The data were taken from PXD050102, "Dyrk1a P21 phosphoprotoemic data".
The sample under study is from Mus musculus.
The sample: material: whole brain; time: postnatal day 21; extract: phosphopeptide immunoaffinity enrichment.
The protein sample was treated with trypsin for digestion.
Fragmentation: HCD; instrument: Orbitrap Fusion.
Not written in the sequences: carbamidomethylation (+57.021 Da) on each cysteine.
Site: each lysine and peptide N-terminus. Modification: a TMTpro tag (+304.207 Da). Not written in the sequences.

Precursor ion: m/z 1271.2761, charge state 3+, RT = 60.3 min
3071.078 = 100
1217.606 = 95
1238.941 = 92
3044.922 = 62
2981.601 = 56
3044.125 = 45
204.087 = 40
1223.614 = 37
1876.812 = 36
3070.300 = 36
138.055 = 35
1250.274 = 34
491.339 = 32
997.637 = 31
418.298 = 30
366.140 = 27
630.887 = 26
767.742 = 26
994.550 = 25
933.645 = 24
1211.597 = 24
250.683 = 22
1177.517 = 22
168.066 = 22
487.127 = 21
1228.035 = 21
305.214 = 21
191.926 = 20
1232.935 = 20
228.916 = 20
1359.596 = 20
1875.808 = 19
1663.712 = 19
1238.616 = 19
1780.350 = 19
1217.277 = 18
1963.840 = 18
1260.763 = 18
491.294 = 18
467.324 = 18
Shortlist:
  LM(+15.99)KPPS(+79.97)PEHQSPDTQQEGGEEEEAMVAR | 0.55
  another sequence or form | 0.45
Peak assignments: tag ion (305.214), b1+ (418.298), b6-H3PO4++ (630.887), b3-CH4SO+ (933.645), b3+ (997.637), y11+ (1177.517), precursor-H3PO4+++ (1238.616), b6-H3PO4+ (1260.763), y15+ (1663.712), y17+ (1875.808), y17+ isotope (1876.812)